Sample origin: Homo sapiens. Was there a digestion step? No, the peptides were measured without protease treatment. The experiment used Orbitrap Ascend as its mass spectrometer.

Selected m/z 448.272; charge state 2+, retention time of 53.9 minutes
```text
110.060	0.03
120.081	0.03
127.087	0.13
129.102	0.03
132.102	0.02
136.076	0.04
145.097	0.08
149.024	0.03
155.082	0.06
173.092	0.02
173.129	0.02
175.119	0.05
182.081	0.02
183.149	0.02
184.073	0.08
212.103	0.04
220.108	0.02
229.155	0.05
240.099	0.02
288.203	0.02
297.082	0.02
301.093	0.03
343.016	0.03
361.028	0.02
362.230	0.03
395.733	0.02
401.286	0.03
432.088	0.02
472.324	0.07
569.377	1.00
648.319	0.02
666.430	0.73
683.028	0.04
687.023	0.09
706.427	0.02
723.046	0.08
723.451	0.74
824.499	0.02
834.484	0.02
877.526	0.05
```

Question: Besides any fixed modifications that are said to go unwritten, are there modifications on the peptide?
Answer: None to report.

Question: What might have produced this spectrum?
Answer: ATGPPALLR
Reliability: high
Not ruled out: none

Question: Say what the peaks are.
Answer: y5 (569.377) | y7 (723.451) | y6 (666.430) | a2 (145.097) | y4 (472.324) | b2-H2O (155.082) | y1 (175.119) | b3-H2O (212.103) | y3 (401.286) | y7(2+) (362.230) | y8 (824.499) | y2 (288.203) | b2 (173.092) | y7-NH3 (706.427)

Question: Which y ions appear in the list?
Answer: y1, y2, y3, y4, y5, y6, y7 and y8.

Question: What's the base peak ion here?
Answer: The ion y5 gives the peak at m/z 569.377; it corresponds to the last 5 residues (PALLR), charge 1+.